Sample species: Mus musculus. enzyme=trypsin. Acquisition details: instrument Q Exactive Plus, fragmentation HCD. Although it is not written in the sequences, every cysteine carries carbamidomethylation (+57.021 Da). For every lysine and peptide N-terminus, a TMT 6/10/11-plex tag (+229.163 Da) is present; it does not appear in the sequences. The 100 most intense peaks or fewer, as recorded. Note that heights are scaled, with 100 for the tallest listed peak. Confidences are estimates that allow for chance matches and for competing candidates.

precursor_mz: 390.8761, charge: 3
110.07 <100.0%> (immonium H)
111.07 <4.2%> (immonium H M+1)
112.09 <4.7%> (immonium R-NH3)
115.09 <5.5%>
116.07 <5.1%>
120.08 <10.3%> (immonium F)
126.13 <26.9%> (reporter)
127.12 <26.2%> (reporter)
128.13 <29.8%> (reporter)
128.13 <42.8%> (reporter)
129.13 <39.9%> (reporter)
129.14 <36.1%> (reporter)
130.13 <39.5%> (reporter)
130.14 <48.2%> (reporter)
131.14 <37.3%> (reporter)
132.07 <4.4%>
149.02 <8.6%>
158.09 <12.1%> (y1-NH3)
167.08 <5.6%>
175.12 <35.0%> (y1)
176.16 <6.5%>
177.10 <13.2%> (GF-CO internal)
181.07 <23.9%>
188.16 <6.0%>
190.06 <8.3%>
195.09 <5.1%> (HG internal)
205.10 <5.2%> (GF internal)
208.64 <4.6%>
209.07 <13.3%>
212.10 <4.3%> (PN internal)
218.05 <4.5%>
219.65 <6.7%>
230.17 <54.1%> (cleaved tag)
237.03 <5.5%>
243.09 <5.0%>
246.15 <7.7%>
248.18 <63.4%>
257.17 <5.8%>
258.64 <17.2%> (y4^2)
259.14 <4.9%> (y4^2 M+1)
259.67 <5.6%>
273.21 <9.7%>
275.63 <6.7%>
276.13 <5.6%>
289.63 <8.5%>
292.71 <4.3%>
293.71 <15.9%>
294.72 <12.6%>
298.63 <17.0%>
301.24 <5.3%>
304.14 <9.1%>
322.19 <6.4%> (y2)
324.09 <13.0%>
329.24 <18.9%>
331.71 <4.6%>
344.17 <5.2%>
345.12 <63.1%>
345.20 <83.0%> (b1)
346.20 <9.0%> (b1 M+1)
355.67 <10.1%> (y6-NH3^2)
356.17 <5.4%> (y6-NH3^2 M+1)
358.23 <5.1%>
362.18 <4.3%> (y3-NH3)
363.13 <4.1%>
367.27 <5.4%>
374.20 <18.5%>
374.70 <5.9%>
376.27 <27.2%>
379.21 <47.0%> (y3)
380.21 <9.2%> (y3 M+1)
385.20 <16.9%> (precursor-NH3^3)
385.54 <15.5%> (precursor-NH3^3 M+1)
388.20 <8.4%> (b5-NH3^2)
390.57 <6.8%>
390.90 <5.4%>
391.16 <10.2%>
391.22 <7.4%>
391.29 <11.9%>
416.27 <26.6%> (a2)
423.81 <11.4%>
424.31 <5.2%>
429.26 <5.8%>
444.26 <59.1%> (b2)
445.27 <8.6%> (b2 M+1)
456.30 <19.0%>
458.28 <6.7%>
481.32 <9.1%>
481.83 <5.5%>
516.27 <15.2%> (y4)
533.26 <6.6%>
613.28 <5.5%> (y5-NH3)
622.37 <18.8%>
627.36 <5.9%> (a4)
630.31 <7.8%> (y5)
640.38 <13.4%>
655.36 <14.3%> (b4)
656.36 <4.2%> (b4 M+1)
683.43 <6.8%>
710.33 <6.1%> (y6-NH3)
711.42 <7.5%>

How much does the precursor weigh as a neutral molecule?
With 1.00728 as the proton mass, (m/z − 1.00728) × 3 = 1169.606 Da.

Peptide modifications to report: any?
No, none.

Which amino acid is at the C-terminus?
Arginine, symbol R.

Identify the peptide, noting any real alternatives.
DVPNHGFR (99%)